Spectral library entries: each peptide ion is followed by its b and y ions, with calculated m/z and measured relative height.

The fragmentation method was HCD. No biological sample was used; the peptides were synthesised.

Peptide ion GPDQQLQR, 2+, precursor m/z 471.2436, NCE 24
442.733 ... 100 y7^2
787.406 ... 92 y6
175.119 ... 84 y1
416.262 ... 77 y3
544.320 ... 68 y4
270.108 ... 53 b3
155.081 ... 51 b2
303.178 ... 50 y2
672.379 ... 45 y5
398.167 ... 36 b4

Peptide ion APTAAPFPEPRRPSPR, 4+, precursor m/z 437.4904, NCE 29
445.914 ... 100 y11^3
526.955 ... 77 y14^3
668.368 ... 55 y11^2
469.593 ... 53 y12^3
493.272 ... 50 y13^3
546.307 ... 35 y9^2
433.259 ... 17 y7^2
289.175 ... 16 y7^3
703.886 ... 15 y12^2
169.097 ... 12 b2
739.405 ... 10 y13^2
619.841 ... 10 y10^2
559.306 ... 8 y15^3
412.219 ... 8 b5
341.182 ... 7 b4
270.145 ... 6 b3
413.563 ... 5 y10^3
364.540 ... 4 y9^3
456.257 ... 4 y4
175.119 ... 3 y1
789.929 ... 3 y14^2

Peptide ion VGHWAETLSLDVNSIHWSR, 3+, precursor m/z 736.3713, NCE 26
294.156 ... 100 b3
864.439 ... 88 y15^2
957.479 ... 88 y16^2
585.289 ... 80 y4
899.448 ... 73 y7
981.479 ... 51 b9
448.230 ... 49 y3
605.299 ... 45 b11^2
480.235 ... 45 b4
785.405 ... 41 y6
1113.544 ... 37 y9
764.399 ... 33 y13^2
499.762 ... 32 y8^2
698.373 ... 28 y5
293.148 ... 28 y4^2
657.333 ... 28 y11^2
551.273 ... 27 b5
998.517 ... 27 y8
1209.590 ... 26 b11
828.921 ... 24 y14^2
880.442 ... 23 b16^2
262.151 ... 21 y2
894.447 ... 21 b8
680.315 ... 18 b6
557.275 ... 18 y9^2
713.875 ... 17 y12^2
450.228 ... 17 y7^2
781.363 ... 16 b7
613.817 ... 14 y10^2
175.119 ... 12 y1
755.370 ... 12 b14^2
1313.660 ... 11 y11
393.206 ... 10 y6^2
973.481 ... 9 b17^2
1226.628 ... 8 y10
1026.008 ... 4 y17^2
1016.997 ... 4 b18^2
276.140 ... 4 b5^2
491.243 ... 4 b9^2
1054.519 ... 4 y18^2
654.833 ... 4 b12^2
349.690 ... 3 y5^2
711.854 ... 3 b13^2
447.727 ... 3 b8^2

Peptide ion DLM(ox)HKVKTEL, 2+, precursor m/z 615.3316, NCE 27
549.784 ... 100 b9^2
557.818 ... 39 y9^2
501.276 ... 37 y8^2
854.509 ... 22 y7
490.287 ... 21 y4
740.376 ... 17 b6
641.308 ... 16 b5
868.471 ... 15 b7
589.356 ... 15 y5
717.451 ... 14 y6
362.192 ... 14 y3
485.263 ... 13 b8^2
434.739 ... 10 b7^2
427.758 ... 10 y7^2
376.154 ... 9 b3
229.118 ... 9 b2
513.213 ... 6 b4
261.145 ... 5 y2
969.519 ... 5 b8
1001.545 ... 4 y8
132.102 ... 3 y1

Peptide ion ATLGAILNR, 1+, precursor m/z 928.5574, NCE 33
175.119 ... 100 y1
414.235 ... 48 b5
527.319 ... 21 b6
402.246 ... 20 y3
343.198 ... 20 b4

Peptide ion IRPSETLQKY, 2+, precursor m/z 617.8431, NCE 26
925.510 ... 100 b8
797.452 ... 40 b7
310.176 ... 31 y2
684.367 ... 14 b6
965.494 ... 13 y8
527.306 ... 12 b9^2
270.192 ... 12 b2
182.081 ... 10 y1
583.320 ... 7 b5
463.259 ... 5 b8^2
438.235 ... 5 y3
1053.605 ... 4 b9
652.366 ... 3 y5
399.229 ... 2 b7^2

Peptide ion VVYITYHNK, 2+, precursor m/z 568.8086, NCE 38
398.215 ... 100 y3
662.326 ... 84 y5
199.144 ... 77 b2
261.156 ... 50 y2
938.473 ... 44 y7
775.410 ... 37 y6
561.278 ... 34 y4
362.207 ... 14 b3
147.113 ... 10 y1
1037.542 ... 5 y8
388.208 ... 3 y6^2
469.740 ... 2 y7^2

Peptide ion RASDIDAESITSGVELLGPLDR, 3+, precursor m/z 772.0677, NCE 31
557.304 ... 100 y5
500.283 ... 29 y4
670.388 ... 29 y6
912.515 ... 22 y8
1058.511 ... 20 b10
580.283 ... 19 b11^2
783.472 ... 17 y7
858.395 ... 16 b8
945.427 ... 16 b9
1068.605 ... 13 y10
175.119 ... 12 y1
1303.612 ... 11 b13
1155.637 ... 11 y11
658.315 ... 11 b6
1256.684 ... 10 y12
729.353 ... 9 b7
766.365 ... 9 b15^2
1159.559 ... 7 b11
473.217 ... 7 b9^2
1011.583 ... 6 y9
701.844 ... 6 b14^2
543.289 ... 5 b5
430.204 ... 5 b4
1531.724 ... 4 b15
652.310 ... 4 b13^2
529.759 ... 3 b10^2
1246.591 ... 3 b12
429.701 ... 3 b8^2
1402.681 ... 3 b14
365.180 ... 2 b7^2
822.907 ... 2 b16^2
290.146 ... 2 y2
1644.807 ... 1 b16
1369.769 ... 1 y13
1044.029 ... 1 y20^2
335.698 ... 1 y6^2

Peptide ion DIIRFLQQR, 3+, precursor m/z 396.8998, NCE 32
480.791 ... 100 y7^2
424.248 ... 14 y6^2
691.389 ... 13 y5
175.119 ... 11 y1
431.236 ... 10 y3
303.178 ... 5 y2
544.320 ... 4 y4
498.303 ... 4 b4
229.118 ... 3 b2
537.333 ... 3 y8^2
645.372 ... 2 b5
758.456 ... 2 b6

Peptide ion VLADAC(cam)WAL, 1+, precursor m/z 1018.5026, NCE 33
213.160 ... 100 b2
399.224 ... 79 b4
470.261 ... 57 b5
284.197 ... 48 b3
630.292 ... 35 b6

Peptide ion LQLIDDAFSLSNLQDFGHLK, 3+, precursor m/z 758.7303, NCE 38
242.150 ... 100 b2
601.346 ... 30 y5
1158.590 ... 28 y10
716.373 ... 26 y6
355.234 ... 25 b3
454.277 ... 22 y4
844.431 ... 17 y7
957.515 ... 15 y8
397.256 ... 14 y3
1071.558 ... 14 y9
1358.706 ... 13 y12
1271.674 ... 11 y11
260.197 ... 9 y2
147.113 ... 8 y1
1505.775 ... 6 y13
769.409 ... 4 b7
583.345 ... 2 b5
846.423 ... 2 y15^2

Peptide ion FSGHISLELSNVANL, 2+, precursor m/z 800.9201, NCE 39
871.431 ... 100 b8
429.188 ... 84 b4
542.272 ... 66 b5
629.304 ... 35 b6
742.388 ... 32 b7
246.145 ... 26 y2
984.515 ... 25 b9
1185.590 ... 16 b11
1071.547 ... 13 b10
132.102 ... 11 y1
436.219 ... 10 b8^2
536.277 ... 6 b10^2
492.761 ... 5 b9^2
593.299 ... 4 b11^2
317.182 ... 4 y3
642.833 ... 3 b12^2
1284.658 ... 3 b12
235.108 ... 3 b2

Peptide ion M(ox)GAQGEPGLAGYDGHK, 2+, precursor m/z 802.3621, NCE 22
1014.500 ... 100 y10
590.224 ... 42 b6
1200.564 ... 26 y12
404.160 ... 13 b4
1328.623 ... 10 y13
676.305 ... 10 y6
747.342 ... 10 y7
276.101 ... 10 b3
205.064 ... 9 b2
341.193 ... 7 y3
928.419 ... 7 b10
729.309 ... 6 b15^2
664.815 ... 6 y13^2
700.334 ... 6 y14^2
857.382 ... 6 b9
1143.543 ... 5 y11
456.220 ... 4 y4
1263.531 ... 4 b13
461.181 ... 4 b5
1148.504 ... 3 b12
619.283 ... 2 y5
1457.611 ... 1 b15
860.426 ... 1 y8
147.113 ... 1 y1
917.448 ... 1 y9
728.844 ... 1 y15^2